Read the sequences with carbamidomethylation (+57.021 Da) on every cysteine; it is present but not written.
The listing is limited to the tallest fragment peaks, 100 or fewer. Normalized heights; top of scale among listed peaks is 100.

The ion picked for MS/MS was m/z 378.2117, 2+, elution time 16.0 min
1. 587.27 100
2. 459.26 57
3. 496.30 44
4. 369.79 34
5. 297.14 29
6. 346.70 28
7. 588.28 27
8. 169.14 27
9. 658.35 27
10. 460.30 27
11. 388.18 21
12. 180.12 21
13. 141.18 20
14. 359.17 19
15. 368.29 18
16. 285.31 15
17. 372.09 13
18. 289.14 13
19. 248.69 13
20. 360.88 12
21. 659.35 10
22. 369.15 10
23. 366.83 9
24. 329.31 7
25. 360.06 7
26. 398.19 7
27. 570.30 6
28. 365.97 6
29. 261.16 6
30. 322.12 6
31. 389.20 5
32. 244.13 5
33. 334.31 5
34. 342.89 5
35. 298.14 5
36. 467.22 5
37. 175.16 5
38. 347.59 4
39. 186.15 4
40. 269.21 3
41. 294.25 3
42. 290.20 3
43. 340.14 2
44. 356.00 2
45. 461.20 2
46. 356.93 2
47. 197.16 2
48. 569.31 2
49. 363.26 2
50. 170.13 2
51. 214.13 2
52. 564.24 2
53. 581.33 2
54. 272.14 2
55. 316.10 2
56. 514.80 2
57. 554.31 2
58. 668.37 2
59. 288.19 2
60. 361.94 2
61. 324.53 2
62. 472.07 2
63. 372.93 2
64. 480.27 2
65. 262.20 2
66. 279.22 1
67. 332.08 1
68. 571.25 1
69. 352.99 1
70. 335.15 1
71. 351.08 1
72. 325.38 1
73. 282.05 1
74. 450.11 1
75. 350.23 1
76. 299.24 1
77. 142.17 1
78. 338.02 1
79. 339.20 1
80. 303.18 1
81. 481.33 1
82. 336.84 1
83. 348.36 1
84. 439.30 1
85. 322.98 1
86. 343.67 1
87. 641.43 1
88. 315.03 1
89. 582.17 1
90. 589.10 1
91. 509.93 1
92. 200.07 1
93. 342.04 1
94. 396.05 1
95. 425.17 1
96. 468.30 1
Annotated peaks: y1 +R = 175.16, y2 +N = 289.14, y3 +V = 388.18, y4 +A = 459.26, y5 +Q = 587.27, y5^2 = 294.25, y6 +A = 658.35, b2 +PA = 169.14, b3 +Q = 297.14, b4 +A = 368.29, b5 +V = 467.22, y5-H2O = 569.31, y5-NH3 = 570.30, a2 = 141.18, a3 = 269.21, a4 = 340.14, y3+i = 389.20, b5+i = 468.30, y5-NH3+i = 571.25, y5+i = 588.28, y6+i = 659.35
First choice: PAQAVNR 0.99
Molecular formula: C31H54N12O10
Theoretical neutral mass: 754.4086 Da
Mass error: +0.3 ppm
Backbone bonds with an ion: 6 of 6
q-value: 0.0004
Source protein: Translation initiation factor IF-2 (infB, P0A706)
Organism: Escherichia coli
Observed mass: 754.409 Da
Order not fixed by the main ion series: none

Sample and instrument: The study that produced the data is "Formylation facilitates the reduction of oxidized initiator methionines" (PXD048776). In terms of species, the sample is from Escherichia coli. Conditions of this sample: method: C18 nanoLC, Orbitrap Fusion Lumos, positive mode, DDA CID. The proteins underwent trypsin digestion. Fragmentation mode: CID. Fragment tolerance: 0.5 m/z.